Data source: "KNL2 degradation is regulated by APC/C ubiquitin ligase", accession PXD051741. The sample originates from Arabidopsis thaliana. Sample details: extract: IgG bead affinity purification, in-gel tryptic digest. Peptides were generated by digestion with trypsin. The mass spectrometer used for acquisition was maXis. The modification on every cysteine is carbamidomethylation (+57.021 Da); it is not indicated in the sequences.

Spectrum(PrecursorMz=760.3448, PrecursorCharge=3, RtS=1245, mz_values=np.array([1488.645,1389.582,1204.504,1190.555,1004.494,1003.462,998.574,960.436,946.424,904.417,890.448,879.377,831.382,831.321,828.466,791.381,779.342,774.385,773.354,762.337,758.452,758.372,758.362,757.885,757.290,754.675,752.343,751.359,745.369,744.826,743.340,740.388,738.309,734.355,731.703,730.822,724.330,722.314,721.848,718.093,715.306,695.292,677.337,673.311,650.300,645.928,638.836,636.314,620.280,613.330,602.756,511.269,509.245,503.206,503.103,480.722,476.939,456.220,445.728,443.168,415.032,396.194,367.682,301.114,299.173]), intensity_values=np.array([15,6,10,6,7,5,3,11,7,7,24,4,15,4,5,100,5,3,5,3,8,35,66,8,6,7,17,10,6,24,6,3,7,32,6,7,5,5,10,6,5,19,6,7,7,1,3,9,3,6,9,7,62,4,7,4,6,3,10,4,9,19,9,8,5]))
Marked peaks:
mz,ion
509.245,y4
734.355,y6
367.682,y6++
791.381,y7
396.194,y7++
890.448,y8
445.728,y8++
1004.494,y9
1190.555,y11
673.311,b6
831.382,b8
960.436,b9
480.722,b9++
1204.504,b11
602.756,b11++
1389.582,b13
695.292,b13++
1488.645,b14
744.826,b14++
620.280,y5-NH3
754.675,p-NH3+++
301.114,int(DAN)
Top hit: KQEEGTSAEEDANVGPQPQQH (confidence 99%)
Monoisotopic mass: 2278.0098 Da
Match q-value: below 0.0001
Precursor neutral mass: 2278.013 Da
Stretches of unproven order: K1-T6, S7-A8, P16-Q17, P18-H21